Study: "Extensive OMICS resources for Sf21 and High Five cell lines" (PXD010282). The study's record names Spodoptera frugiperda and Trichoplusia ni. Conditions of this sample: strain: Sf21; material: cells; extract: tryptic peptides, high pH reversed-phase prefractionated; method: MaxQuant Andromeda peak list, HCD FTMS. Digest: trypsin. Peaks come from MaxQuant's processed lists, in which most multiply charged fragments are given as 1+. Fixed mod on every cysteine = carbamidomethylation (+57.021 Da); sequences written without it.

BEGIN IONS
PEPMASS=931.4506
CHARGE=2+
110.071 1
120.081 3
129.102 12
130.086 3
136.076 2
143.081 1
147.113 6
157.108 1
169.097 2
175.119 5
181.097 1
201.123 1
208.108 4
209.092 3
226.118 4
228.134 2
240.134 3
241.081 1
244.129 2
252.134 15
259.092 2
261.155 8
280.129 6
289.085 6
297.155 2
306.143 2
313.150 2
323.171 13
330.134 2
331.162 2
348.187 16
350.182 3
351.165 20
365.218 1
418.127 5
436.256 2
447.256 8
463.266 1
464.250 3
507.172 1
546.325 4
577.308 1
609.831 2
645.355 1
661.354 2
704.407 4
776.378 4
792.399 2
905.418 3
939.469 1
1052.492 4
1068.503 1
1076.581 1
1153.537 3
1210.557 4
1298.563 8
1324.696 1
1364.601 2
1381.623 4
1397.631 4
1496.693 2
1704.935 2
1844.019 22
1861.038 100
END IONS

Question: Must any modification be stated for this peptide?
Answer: No, none to report.

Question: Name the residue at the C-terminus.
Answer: Residue: lysine (K).

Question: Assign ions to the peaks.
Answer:
m/z 147.113: y1
m/z 261.155: y2
m/z 348.187: y3
m/z 447.256: y4
m/z 546.325: y5
m/z 661.354: y6
m/z 776.378: y7
m/z 905.418: y8
m/z 1052.492: y9
m/z 1153.537: y10
m/z 1381.623: y12
m/z 226.118: b2
m/z 297.155: b3
m/z 129.102: y1-H2O
m/z 130.086: y1-NH3
m/z 244.129: y2-NH3
m/z 331.162: y3-NH3
m/z 1364.601: y12-NH3
m/z 208.108: b2-H2O
m/z 209.092: b2-NH3
m/z 280.129: b3-NH3
m/z 350.182: b4-H2O
m/z 351.165: b4-NH3
m/z 463.266: b5-H2O
m/z 464.250: b5-NH3
m/z 577.308: b6-H2O
m/z 792.399: b8-H2O
m/z 939.469: b9-H2O
m/z 1068.503: b10-H2O
m/z 1298.563: b12-H2O
m/z 1397.631: b13-H2O
m/z 1496.693: b14-H2O
m/z 240.134: int PAA
m/z 507.172: int FEDD
m/z 120.081: imm(F)

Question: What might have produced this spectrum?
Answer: QPAALNNTFEDDVVSNK [99%]